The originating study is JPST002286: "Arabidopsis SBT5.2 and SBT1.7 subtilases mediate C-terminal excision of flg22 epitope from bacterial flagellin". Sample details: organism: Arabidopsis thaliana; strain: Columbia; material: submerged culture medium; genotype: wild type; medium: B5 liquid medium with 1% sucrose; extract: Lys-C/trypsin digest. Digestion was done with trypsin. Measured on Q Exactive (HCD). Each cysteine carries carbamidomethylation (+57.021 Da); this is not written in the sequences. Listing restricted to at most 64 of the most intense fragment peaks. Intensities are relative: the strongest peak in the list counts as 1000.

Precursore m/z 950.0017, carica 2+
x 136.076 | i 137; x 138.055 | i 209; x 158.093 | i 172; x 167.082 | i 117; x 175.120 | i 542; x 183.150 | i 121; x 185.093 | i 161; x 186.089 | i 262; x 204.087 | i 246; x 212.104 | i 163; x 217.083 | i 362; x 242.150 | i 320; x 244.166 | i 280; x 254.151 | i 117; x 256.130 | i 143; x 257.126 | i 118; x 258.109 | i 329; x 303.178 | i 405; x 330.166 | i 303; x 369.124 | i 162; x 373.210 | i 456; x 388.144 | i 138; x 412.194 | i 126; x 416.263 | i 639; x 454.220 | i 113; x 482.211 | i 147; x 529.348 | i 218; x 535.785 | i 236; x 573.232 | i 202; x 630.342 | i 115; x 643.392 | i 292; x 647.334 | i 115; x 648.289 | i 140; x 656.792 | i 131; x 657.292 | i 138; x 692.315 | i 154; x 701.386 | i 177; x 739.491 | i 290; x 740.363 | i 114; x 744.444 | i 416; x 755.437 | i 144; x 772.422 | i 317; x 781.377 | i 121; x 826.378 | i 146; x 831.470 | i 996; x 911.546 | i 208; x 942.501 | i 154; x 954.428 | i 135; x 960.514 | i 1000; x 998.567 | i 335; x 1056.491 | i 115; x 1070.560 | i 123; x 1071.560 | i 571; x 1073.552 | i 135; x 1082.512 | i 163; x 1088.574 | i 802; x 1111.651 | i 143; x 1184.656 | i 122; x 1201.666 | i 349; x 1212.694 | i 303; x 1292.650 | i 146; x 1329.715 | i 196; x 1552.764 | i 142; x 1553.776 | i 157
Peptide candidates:
* STSPWQTLSGDAPLVIAR: 0.90
Mods: none
Elemental formula: C84H135N23O27
Calculated mass: 1897.9898 Da
Bond coverage: 6 of 17
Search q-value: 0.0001
Neutral mass: 1897.989 Da
Ions assigned: 175.120 y1; 998.567 y10; 258.109 b3-H2O; 1212.694 y12; 739.491 y7; 911.546 y9; 158.093 y1-NH3; 1111.651 y11